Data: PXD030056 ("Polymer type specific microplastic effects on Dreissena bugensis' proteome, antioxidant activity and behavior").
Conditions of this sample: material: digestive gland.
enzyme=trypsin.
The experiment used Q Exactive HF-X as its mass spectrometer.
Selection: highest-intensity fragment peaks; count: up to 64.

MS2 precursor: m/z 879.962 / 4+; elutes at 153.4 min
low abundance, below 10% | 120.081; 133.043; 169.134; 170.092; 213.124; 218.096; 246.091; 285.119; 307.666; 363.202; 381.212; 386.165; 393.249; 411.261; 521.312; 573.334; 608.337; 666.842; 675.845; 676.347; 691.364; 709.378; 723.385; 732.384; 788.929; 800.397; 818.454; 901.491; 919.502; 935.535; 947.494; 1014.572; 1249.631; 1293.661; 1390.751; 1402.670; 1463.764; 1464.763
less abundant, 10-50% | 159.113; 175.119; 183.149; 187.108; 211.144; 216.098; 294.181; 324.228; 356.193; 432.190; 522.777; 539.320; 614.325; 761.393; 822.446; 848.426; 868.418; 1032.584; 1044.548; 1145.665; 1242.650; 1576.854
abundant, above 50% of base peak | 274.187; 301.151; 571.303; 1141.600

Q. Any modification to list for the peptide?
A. Yes, it has carbamidomethylation on C22.

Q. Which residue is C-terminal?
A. Arginine, symbol R.

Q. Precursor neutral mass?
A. The neutral mass is 3515.819 Da, from (m/z − 1.00728) × 4.

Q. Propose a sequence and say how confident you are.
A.
* SVNMPIIGGHSGVTIIPLISQC[+57.0215]TPPVSFPQDVR (prob. 99%)

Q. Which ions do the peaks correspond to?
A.
  120.081 imm. F
  133.043 imm. C(cam)
  159.113 a2
  175.119 y1
  183.149 PI-CO internal
  187.108 b2
  211.144 PI internal
  216.098 SQ internal
  218.096 NM-CO internal
  246.091 NM internal
  274.187 y2
  294.181 PPV internal
  301.151 b3
  307.666 y5²⁺
  324.228 PII internal
  381.212 PPVS internal
  411.261 PLIS internal
  432.190 b4
  522.777 y9²⁺
  539.320 PLISQ internal
  571.303 y10²⁺
  614.325 y5
  666.842 b14-H2O²⁺
  675.845 b14²⁺
  676.347 b14²⁺+i
  723.385 b15-H2O²⁺
  732.384 b15²⁺
  761.393 y6
  788.929 b16²⁺
  848.426 y7
  947.494 y8
  1044.548 y9
  1141.600 y10
  1242.650 y11
  1249.631 b13
  1402.670 y12
  1463.764 b15
  1464.763 b15+i
  1576.854 b16

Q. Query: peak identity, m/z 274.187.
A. m/z 274.187 is y2: the last 2 residues (VR), charge 1+.